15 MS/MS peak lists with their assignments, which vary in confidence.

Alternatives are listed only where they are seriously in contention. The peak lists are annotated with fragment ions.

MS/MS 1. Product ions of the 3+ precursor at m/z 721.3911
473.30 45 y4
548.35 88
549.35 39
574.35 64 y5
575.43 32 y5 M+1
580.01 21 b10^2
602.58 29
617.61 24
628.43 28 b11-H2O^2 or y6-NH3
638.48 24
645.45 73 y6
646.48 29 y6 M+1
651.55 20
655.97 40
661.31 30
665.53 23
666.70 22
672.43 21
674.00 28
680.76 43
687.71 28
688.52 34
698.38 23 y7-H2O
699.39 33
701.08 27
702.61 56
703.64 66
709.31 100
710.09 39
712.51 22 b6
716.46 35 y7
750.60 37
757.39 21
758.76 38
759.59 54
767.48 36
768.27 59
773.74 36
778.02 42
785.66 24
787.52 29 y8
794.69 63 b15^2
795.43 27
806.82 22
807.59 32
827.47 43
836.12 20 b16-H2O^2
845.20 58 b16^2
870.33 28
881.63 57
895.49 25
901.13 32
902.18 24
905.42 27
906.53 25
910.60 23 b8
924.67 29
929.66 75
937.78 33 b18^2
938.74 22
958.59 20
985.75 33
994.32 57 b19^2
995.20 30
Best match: LRGQAWVVFTDTAAATNALR picked at isotope +1
Chance of being right: 0.99
Share of listed intensity explained: 28%
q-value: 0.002
Protein's organism: Chlamydomonas reinhardtii
Precursor neutral mass: 2161.151 Da (M+1 peak)

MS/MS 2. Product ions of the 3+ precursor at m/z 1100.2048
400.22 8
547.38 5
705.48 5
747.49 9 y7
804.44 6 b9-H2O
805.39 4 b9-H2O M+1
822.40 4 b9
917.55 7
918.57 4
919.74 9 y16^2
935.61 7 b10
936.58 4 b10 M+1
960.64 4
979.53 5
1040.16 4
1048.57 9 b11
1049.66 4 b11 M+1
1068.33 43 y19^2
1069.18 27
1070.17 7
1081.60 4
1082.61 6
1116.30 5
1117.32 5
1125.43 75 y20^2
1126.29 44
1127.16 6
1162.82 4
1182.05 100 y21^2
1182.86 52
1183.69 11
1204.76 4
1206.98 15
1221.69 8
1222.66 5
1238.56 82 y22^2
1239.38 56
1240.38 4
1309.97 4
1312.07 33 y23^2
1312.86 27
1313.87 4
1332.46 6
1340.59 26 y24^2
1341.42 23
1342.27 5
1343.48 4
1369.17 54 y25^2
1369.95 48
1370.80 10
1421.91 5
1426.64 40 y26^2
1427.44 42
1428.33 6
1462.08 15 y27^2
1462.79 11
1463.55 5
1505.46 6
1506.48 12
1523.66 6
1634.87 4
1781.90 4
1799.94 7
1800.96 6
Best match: VGMSADGGFIIN(deam)PTVEEMETSRLDLMVAGTR picked at isotope +1
Chance of being right: 0.90
Share of listed intensity explained: 49%
Precursor neutral mass: 3297.593 Da (M+1 peak)

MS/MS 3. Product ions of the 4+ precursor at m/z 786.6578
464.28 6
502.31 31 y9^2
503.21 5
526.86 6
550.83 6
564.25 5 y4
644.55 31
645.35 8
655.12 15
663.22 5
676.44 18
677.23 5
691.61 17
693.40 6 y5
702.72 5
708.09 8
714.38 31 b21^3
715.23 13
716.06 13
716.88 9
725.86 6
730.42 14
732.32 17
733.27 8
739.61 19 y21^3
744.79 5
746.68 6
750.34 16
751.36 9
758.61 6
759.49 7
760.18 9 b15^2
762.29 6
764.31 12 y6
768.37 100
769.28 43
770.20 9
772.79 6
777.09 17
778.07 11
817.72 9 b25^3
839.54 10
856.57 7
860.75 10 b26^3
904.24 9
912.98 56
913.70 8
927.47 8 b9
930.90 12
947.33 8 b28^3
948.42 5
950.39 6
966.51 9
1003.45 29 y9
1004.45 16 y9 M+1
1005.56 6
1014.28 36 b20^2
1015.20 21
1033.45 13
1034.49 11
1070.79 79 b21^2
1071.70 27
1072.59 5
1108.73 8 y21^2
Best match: NRPNSAGTEPGPSPRPVLAQLPAAAELM(ox)ER picked at isotope +1
Chance of being right: 0.90
Share of listed intensity explained: 32%
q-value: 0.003
Protein's organism: Chlamydomonas reinhardtii
Precursor neutral mass: 3142.602 Da (M+1 peak)

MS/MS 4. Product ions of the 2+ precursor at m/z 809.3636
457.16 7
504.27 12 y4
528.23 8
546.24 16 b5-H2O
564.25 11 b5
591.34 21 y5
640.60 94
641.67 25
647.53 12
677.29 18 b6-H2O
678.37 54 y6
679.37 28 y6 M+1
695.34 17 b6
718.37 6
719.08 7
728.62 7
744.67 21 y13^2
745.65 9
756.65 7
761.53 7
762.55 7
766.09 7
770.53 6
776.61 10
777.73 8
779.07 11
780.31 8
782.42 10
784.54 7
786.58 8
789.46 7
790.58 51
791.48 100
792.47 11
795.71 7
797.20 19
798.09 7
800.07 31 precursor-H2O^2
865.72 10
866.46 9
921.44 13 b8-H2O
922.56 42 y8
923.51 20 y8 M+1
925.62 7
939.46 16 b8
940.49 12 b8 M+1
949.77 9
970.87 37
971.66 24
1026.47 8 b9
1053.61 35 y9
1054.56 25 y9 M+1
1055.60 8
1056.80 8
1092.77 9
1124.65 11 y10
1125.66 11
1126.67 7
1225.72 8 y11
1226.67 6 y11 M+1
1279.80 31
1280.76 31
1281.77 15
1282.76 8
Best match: EDFTAMLMSSDELK picked at isotope +1
Chance of being right: 0.99
Share of listed intensity explained: 38%
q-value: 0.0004
Protein's organism: Chlamydomonas reinhardtii
Precursor neutral mass: 1616.713 Da (M+1 peak)

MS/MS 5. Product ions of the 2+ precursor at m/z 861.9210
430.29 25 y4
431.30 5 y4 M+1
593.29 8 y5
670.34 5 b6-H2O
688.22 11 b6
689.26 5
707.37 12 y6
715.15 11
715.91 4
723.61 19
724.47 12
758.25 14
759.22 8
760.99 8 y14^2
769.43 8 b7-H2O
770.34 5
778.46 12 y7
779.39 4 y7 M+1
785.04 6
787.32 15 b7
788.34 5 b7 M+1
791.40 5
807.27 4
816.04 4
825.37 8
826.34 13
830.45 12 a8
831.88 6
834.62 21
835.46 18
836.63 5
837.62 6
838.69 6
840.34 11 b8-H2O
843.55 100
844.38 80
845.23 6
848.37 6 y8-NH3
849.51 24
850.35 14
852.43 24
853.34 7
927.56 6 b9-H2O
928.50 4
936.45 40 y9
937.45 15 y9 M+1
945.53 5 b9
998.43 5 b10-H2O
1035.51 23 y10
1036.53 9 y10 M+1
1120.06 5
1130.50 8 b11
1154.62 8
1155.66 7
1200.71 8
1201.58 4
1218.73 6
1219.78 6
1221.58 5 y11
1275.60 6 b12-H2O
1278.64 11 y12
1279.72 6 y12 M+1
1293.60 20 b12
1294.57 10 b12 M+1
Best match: N(deam)SIEGWVASANYPVSK
Chance of being right: 0.98
Share of listed intensity explained: 39%
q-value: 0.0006
Protein's organism: Chlamydomonas reinhardtii
Precursor neutral mass: 1721.827 Da

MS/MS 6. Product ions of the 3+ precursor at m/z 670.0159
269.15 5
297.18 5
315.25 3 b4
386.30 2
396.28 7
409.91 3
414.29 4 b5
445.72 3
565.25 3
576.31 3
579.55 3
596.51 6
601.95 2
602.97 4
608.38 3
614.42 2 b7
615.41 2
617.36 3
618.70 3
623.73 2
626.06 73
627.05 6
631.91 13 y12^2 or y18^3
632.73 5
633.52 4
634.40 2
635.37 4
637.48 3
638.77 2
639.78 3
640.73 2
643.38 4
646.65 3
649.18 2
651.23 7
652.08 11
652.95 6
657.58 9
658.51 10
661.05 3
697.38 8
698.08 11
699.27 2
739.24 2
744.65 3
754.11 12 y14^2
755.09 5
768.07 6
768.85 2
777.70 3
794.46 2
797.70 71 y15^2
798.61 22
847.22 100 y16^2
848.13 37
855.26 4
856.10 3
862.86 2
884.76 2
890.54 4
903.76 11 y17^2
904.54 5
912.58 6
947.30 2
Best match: GGSIVSLMAELMGKQEGATK picked at isotope +1
Chance of being right: 0.99
Share of listed intensity explained: 38%
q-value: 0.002
Protein's organism: Chlamydomonas reinhardtii
Precursor neutral mass: 2007.026 Da (M+1 peak)

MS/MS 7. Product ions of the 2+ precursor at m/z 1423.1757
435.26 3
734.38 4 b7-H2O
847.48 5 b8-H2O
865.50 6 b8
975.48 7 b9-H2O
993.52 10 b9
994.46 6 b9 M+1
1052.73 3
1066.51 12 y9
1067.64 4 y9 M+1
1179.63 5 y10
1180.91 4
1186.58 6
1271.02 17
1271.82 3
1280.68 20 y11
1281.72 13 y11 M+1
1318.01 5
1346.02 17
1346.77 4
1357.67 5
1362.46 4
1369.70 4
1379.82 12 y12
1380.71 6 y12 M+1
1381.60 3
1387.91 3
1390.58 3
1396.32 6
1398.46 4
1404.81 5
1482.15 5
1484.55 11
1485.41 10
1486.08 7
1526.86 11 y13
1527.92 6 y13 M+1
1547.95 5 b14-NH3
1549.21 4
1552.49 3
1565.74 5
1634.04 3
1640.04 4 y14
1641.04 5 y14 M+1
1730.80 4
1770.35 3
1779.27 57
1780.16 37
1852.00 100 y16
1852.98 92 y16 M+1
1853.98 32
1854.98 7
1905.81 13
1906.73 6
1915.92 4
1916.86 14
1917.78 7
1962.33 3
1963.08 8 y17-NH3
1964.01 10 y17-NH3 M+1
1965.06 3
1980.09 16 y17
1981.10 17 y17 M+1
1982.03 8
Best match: YMDTVAALQPDLFVTLC(cam)DEITADSR picked at isotope +1
Chance of being right: 0.90
Share of listed intensity explained: 53%
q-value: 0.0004
Protein's organism: Chlamydomonas reinhardtii
Precursor neutral mass: 2844.337 Da (M+1 peak)

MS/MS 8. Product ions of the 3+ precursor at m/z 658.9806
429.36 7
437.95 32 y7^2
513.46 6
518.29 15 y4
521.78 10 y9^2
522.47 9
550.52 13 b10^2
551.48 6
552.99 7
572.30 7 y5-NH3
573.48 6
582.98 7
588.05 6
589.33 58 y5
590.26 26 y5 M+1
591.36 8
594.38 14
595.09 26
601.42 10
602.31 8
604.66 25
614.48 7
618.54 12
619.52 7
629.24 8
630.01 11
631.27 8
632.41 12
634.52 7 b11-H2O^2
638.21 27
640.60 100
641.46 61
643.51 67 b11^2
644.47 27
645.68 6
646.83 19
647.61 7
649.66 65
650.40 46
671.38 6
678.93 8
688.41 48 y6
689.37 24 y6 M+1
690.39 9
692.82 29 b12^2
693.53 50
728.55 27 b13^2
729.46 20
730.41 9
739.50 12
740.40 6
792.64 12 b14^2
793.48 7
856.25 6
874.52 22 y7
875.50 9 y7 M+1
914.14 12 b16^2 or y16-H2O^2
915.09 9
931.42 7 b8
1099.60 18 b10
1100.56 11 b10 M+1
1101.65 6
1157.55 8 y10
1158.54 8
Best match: KAPWMDSDPAWVAQQDK picked at isotope +2
Chance of being right: 0.99
Share of listed intensity explained: 39%
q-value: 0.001
Protein's organism: Chlamydomonas reinhardtii
Precursor neutral mass: 1973.920 Da (M+2 peak)

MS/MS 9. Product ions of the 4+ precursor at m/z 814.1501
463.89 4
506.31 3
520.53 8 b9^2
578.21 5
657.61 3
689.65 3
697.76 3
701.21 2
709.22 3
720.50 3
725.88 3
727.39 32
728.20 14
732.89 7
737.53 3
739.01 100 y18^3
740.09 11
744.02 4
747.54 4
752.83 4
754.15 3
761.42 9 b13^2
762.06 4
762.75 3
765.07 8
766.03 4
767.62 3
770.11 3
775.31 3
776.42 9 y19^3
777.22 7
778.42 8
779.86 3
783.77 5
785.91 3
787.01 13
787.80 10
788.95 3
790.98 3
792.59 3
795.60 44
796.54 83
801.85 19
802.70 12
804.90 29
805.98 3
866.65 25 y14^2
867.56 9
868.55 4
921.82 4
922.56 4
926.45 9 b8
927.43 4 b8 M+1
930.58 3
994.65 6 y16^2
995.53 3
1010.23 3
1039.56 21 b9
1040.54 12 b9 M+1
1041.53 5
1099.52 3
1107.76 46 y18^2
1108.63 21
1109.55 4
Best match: LGAHDFVWLPEQQPQEPEHLYDTSLFR picked at isotope +1
Chance of being right: 0.85
Lower-ranked matches: anything else (prob. 0.15)
Share of listed intensity explained: 36%
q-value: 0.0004
Protein's organism: Chlamydomonas reinhardtii
Precursor neutral mass: 3252.571 Da (M+1 peak)

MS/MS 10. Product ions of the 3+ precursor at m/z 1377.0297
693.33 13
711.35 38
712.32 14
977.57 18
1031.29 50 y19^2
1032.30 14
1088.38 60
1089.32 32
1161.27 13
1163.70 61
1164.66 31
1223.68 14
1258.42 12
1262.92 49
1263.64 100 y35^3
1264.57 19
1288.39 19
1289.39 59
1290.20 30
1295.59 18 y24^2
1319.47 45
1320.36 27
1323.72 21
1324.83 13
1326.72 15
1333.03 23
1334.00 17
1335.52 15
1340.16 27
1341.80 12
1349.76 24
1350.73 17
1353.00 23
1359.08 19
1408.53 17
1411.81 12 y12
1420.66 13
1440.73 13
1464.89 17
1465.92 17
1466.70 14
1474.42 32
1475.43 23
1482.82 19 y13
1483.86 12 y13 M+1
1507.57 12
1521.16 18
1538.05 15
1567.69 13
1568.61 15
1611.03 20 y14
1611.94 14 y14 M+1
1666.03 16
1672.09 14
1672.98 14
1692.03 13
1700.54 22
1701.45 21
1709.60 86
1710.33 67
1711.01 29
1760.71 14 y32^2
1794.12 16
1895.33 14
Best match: LLDPGLDQAMLEQDRVTATPLGPSQAAGLEWLFTQ(deam)MSK
Chance of being right: 0.25
Lower-ranked matches: LLDPGLDQAMLEQDRVTATPLGPSQAAGLEWLFTQMSK picked at isotope +1 (prob. 0.10); anything else (prob. 0.65)
Precursor neutral mass: 4128.067 Da

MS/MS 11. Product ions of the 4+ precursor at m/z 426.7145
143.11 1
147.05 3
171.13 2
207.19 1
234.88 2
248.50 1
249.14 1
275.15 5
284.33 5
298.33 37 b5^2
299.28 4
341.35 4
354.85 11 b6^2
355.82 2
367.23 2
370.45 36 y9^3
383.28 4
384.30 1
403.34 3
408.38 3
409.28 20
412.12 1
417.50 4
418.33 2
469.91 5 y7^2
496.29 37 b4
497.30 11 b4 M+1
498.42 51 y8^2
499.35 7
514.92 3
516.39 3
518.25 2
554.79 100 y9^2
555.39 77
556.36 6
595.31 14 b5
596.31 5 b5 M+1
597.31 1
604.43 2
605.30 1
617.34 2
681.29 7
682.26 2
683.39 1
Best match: HMNLVLGDSEEFRR picked at isotope +1
Chance of being right: 0.90
Share of listed intensity explained: 62%
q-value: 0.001
Protein's organism: Chlamydomonas reinhardtii
Precursor neutral mass: 1702.829 Da (M+1 peak)

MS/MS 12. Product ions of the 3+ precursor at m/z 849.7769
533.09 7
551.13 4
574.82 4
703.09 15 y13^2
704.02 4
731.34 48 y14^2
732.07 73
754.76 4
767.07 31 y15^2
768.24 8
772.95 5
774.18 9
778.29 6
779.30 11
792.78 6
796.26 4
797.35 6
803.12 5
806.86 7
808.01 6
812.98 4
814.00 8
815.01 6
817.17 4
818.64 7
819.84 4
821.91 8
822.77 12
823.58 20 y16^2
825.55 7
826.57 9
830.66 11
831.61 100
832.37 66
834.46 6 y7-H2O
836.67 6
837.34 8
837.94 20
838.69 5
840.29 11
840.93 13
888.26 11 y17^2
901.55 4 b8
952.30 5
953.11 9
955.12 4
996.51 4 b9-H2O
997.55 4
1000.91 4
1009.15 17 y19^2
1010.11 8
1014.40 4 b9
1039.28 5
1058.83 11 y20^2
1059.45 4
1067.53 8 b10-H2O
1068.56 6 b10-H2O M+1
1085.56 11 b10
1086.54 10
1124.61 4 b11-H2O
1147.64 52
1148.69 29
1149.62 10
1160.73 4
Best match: ETTVVLEELAGPAVDVAYDVSGRR picked at isotope +1
Chance of being right: 0.90
Share of listed intensity explained: 24%
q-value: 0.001
Protein's organism: Chlamydomonas reinhardtii
Precursor neutral mass: 2546.309 Da (M+1 peak)

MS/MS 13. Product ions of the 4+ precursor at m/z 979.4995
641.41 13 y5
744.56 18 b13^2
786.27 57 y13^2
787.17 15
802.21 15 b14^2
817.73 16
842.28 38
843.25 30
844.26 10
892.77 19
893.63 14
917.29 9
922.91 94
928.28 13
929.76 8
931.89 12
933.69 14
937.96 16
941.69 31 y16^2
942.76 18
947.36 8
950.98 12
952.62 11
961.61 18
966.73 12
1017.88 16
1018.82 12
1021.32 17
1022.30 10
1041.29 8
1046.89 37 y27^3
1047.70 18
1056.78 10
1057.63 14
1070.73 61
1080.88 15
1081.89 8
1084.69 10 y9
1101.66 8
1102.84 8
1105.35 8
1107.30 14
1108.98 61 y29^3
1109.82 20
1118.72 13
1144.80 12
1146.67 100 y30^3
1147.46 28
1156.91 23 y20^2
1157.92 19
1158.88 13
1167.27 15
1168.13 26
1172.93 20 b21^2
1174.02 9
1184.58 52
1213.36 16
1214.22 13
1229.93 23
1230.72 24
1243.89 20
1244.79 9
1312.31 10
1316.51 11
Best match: INHLIDAGTWRPLDETLSPVDPLEFSDLKSYTDR picked at isotope +1
Chance of being right: 0.80
Lower-ranked matches: anything else (prob. 0.20)
Precursor neutral mass: 3913.969 Da (M+1 peak)

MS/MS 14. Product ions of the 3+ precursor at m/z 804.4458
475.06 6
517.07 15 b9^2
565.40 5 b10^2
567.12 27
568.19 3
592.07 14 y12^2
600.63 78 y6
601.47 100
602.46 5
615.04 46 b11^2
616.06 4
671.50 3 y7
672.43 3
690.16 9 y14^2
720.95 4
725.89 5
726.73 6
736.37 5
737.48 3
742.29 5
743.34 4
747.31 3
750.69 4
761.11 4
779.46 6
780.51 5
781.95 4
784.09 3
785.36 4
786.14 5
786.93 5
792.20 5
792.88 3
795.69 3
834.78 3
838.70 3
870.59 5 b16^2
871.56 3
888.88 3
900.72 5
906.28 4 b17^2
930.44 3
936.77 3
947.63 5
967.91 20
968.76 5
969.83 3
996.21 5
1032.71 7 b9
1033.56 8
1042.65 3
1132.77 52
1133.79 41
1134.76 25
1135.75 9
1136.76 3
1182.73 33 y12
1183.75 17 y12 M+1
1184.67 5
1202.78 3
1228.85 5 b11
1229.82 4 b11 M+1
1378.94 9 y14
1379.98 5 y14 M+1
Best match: HRDTLLAPQPVPDEVAALAAVAR picked at isotope +1
Chance of being right: 0.99
Share of listed intensity explained: 37%
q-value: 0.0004
Protein's organism: Chlamydomonas reinhardtii
Precursor neutral mass: 2410.316 Da (M+1 peak)

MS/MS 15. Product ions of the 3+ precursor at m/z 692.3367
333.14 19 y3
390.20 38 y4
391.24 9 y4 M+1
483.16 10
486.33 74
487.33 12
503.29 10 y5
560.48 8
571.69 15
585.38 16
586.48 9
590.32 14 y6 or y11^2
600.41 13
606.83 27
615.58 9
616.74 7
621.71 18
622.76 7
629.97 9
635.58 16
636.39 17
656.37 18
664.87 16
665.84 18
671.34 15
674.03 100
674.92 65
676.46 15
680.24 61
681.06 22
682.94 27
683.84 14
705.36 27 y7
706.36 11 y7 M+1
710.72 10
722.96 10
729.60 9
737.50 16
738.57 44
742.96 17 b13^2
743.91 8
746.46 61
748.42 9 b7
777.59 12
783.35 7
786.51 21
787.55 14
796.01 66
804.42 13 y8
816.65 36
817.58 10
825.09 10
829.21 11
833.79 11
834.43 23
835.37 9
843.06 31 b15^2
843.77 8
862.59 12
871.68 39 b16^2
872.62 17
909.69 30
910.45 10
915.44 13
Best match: EHAPSIIFMDEVDSIGSAR picked at isotope +1
Chance of being right: 0.99
Share of listed intensity explained: 18%
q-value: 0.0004
Protein's organism: Chlamydomonas reinhardtii
Precursor neutral mass: 2073.988 Da (M+1 peak)

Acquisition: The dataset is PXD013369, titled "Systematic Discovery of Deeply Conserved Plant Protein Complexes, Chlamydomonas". Taxon: Chlamydomonas reinhardtii. Cleaved with trypsin. Fragments were measured at unit resolution, so match them within 0.5 m/z.